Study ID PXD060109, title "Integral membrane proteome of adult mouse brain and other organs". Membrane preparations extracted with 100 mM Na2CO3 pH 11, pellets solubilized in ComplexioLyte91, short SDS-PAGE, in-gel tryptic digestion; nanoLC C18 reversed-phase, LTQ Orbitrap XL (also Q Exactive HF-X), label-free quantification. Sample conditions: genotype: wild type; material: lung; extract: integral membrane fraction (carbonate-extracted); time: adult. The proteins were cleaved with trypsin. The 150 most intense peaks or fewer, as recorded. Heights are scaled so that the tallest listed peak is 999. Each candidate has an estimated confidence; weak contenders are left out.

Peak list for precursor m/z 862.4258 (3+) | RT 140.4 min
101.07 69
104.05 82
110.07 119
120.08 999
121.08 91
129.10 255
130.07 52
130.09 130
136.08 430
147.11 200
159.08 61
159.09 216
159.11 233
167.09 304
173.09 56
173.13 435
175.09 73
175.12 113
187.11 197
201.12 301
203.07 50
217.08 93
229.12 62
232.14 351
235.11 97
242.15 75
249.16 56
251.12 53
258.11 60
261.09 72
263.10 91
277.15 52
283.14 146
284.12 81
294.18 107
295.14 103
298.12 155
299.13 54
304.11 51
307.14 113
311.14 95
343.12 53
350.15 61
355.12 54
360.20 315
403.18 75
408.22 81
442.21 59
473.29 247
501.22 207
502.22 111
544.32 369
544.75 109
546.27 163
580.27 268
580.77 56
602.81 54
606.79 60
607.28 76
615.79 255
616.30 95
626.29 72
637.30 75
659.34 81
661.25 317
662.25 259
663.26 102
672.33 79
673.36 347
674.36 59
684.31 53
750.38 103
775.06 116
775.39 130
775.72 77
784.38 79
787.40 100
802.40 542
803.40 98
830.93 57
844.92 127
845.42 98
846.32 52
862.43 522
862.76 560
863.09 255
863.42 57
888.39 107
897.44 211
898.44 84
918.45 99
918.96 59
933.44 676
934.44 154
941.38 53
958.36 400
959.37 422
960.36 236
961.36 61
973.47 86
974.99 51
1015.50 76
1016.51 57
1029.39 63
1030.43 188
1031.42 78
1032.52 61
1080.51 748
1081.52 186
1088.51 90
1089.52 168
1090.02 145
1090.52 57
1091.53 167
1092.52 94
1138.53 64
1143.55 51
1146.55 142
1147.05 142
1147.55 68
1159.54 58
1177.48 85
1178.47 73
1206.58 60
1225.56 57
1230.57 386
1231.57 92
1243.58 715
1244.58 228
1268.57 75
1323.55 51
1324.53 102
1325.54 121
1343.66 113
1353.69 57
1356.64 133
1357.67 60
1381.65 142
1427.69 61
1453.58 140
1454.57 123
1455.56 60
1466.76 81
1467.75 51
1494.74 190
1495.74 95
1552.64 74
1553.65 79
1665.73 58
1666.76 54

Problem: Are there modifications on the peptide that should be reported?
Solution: Reportable modification: yes; carbamidomethylation on H13.

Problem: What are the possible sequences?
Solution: FDYDDERLLTIIH(cam)FINDNFK (90%)

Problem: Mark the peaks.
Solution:
immonium H 110.07
immonium F 120.08
immonium F 13C 121.08
y(1)-H2O 129.10
y(1)-NH3 130.09
immonium Y 136.08
y(1) 147.11
a(2) 235.11
b(2) 263.10
y(2)-NH3 277.15
y(2) 294.18
y(3) 408.22
y(8)(2+) 546.27
y(9)(2+) 602.81
y(5) 637.30
y(6) 750.38
y(18)(3+) 775.06
y(18)(3+) 13C 775.39
y(18)(3+) 13C2 775.72
b(13)(2+) 844.92
b(13)(2+) 13C 845.42
precursor(3+) 862.43
precursor(3+) 13C 862.76
precursor(3+) 13C2 863.09
precursor(3+) 13C3 863.42
y(7) 897.44
y(7) 13C 898.44
b(14)(2+) 918.45
b(14)(2+) 13C 918.96
b(15)(2+) 974.99
b(17)-H2O(2+) 1080.51
b(17)(2+) 1089.52
b(17)(2+) 13C 1090.02
b(17)(2+) 13C2 1090.52
y(8) 1091.53
b(18)(2+) 1146.55
b(18)(2+) 13C 1147.05
b(18)(2+) 13C2 1147.55
b(10) 1268.57
a(12) 1466.76
a(12) 13C 1467.75
b(12) 1494.74
b(12) 13C 1495.74